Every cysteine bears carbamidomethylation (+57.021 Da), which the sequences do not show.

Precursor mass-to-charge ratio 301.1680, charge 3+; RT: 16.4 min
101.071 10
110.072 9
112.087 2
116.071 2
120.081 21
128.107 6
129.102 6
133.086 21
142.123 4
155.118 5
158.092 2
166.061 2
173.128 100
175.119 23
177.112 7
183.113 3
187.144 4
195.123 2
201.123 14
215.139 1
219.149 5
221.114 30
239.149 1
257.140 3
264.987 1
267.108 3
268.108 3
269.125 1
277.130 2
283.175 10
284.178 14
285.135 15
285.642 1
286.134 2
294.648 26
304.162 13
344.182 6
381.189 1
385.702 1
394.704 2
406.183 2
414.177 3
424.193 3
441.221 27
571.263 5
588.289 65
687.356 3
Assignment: ITVFHER [confident, 99%]
Modifications: none | Molecular formula: C41H64N12O11 | Calculated monoisotopic mass: 900.4818 Da | Mass error: +0.5 ppm | Matched intensity: 79% | Bond coverage: 6 of 6 | Order not fixed by the main ion series: none
Ions assigned: {"110.072": "imm(H)", "112.087": "imm(R-NH3)", "120.081": "imm(F)", "158.092": "y1-NH3", "173.128": "internal TV-CO", "175.119": "y1", "183.113": "internal TV-H2O", "187.144": "a2", "201.123": "internal TV", "215.139": "b2", "221.114": "y3^2", "257.140": "internal FH-CO", "267.108": "internal HE", "285.135": "internal FH", "285.642": "y4-H2O^2", "286.134": "y4-NH3^2", "294.648": "y4^2", "304.162": "y2", "344.182": "y5^2", "385.702": "y6-H2O^2", "394.704": "y6^2", "414.177": "internal FHE", "424.193": "y3-NH3", "441.221": "y3", "571.263": "y4-NH3", "588.289": "y4", "687.356": "y5"}

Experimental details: Derived from Salmo salar. Protease used: trypsin. Spectra from Q Exactive, fragmentation method HCD.